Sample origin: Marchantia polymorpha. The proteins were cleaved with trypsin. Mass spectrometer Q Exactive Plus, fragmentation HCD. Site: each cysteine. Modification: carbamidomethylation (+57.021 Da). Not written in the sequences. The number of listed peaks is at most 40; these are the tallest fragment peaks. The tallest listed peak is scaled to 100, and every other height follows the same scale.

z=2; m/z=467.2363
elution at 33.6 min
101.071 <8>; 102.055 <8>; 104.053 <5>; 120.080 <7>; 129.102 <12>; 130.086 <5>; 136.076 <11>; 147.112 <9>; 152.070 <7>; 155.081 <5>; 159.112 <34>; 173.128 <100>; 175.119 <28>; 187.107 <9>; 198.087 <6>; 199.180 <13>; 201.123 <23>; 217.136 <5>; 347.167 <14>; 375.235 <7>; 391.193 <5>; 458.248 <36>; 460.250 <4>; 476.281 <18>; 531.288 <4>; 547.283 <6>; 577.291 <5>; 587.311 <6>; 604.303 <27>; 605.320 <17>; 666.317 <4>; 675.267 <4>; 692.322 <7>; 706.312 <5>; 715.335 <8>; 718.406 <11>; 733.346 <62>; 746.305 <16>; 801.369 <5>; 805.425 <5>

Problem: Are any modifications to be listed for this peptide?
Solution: No, nothing to report.

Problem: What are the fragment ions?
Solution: y1 +R (175.119), y3 +GD (347.167), y4 +L (460.250), y5 +S (547.283), y6 +G (604.303), y7 +E (733.346), b2 +SI (201.123), y7-H2O (715.335), a2 (173.128), immonium E (102.055)

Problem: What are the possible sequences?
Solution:
1) SIEGSLGDR [99%]
Probably mixed in: QSLETSIR, charge 2, m/z 467.25; its peaks: y3 (375.235), y4 (476.281), y5 (605.320), y6 (718.406)